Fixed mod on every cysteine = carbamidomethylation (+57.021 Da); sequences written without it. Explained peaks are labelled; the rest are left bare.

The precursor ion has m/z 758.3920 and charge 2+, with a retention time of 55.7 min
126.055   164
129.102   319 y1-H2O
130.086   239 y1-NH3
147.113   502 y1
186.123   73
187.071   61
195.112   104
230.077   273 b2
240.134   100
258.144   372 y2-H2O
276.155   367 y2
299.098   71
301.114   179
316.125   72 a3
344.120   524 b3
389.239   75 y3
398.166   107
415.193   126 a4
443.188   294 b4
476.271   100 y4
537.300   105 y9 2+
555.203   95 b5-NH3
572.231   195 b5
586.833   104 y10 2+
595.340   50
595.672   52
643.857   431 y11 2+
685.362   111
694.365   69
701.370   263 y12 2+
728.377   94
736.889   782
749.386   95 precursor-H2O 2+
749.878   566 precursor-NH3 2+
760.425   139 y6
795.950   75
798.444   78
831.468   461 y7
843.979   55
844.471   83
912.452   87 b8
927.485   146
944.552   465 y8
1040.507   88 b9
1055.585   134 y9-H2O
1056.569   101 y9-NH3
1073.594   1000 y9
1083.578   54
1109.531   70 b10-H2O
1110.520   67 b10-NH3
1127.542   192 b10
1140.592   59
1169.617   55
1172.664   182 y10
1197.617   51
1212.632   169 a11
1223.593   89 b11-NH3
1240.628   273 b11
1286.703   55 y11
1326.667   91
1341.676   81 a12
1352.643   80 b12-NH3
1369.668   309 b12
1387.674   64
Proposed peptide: (carb)-ADNVEIARQSIEK
ID confidence: 0.90
Alternatives: none found
Precursor error: +0.4 ppm
Bonds covered: 12 of 12
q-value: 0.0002
Species: Trichoplusia ni
Neutral mass: 1514.769 Da
Order not fixed by the main ion series: none

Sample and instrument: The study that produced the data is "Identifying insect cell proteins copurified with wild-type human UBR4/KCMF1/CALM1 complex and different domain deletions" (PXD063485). Origin (species): Trichoplusia ni. Sample details: strain: High Five cells; material: purified recombinant human UBR4/KCMF1/CALM1 complex with copurified insect proteins; extract: HisTrap affinity and size-exclusion purification. Digestion enzyme: trypsin. The measurements used Orbitrap Exploris 480 as the mass spectrometer and HCD for fragmentation.